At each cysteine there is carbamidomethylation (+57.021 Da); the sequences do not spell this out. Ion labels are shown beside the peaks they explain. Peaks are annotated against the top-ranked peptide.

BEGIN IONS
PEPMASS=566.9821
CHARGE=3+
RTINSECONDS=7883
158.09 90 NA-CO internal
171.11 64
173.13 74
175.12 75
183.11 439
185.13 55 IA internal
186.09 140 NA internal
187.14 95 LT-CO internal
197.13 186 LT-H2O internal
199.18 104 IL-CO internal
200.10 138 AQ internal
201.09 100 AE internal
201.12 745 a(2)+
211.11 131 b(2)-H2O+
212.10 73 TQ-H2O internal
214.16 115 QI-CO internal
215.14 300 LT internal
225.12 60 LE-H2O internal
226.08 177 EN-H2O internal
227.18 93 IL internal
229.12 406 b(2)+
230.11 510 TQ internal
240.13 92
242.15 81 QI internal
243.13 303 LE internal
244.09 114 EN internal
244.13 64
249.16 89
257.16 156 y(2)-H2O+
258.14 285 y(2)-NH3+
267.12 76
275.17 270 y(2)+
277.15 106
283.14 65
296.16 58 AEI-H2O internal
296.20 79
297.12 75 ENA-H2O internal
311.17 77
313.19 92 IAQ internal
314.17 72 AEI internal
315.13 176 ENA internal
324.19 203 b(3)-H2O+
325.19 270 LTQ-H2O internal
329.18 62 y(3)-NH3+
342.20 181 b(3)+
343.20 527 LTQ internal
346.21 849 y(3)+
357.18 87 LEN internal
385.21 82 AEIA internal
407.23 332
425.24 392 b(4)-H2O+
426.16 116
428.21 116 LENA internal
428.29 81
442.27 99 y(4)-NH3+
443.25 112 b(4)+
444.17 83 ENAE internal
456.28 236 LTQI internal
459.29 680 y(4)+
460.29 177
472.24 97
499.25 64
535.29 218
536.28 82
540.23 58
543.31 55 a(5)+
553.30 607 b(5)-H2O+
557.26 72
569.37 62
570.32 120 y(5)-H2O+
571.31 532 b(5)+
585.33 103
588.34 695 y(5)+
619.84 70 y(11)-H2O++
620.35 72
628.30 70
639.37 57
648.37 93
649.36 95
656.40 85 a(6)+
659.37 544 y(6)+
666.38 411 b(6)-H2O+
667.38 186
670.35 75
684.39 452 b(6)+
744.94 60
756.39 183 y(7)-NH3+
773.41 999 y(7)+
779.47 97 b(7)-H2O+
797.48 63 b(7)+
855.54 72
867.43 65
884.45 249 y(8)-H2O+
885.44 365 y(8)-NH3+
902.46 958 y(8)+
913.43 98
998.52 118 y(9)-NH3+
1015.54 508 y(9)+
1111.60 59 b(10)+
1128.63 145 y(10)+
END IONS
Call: EVLTQILENAEIAQK - 99%
Precursor mass error: +2.6 ppm | From protein: Fumarate hydratase (Fumarase) (fumB, O67654) | Precursor neutral mass: 1697.924 Da | Stretches of unproven order: E1-V2, Q14-K15

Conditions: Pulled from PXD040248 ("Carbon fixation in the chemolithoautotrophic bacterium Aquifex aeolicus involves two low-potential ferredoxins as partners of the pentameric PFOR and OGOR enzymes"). The sample derives from Aquifex aeolicus. Sample details: strain: VF5; material: cells; medium: SME mineral medium with H2/CO2 and thiosulfate; time: late exponential phase; extract: soluble fraction. Cleavage enzyme: trypsin. MS/MS on Q Exactive, fragmentation by HCD.